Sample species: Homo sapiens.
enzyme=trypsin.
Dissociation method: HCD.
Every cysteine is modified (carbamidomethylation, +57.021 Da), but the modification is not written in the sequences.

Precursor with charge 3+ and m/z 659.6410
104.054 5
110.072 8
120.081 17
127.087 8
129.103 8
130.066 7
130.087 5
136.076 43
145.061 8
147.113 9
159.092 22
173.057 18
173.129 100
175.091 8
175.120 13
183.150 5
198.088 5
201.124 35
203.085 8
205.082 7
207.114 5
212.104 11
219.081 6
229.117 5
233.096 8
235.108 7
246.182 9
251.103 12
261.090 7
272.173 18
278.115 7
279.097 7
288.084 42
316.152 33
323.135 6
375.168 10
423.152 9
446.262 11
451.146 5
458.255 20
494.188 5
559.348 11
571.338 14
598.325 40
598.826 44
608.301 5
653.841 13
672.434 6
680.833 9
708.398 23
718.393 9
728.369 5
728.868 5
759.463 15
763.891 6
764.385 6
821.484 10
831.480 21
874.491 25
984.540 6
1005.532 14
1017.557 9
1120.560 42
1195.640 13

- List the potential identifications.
  N(deam)GDYAMEPNYLHIWPR, secure, 99%

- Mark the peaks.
  175.120,y1
272.173,y2
458.255,y3
571.338,y4
708.398,y5
821.484,y6
984.540,y7
1195.640,y9
598.325,y9²⁺
728.369,y11²⁺
763.891,y12²⁺
173.057,b2
288.084,b3
451.146,b4
653.841,y10-H2O²⁺
145.061,a2
423.152,a4
375.168,internal PNY
104.054,imm. M
110.072,imm. H
136.076,imm. Y
159.092,imm. W
598.826,y9²⁺+i
728.868,y11²⁺+i

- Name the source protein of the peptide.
  Kynurenine 3-monooxygenase (KMO, O15229), residues 203 to 218.

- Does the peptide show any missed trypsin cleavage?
  Zero.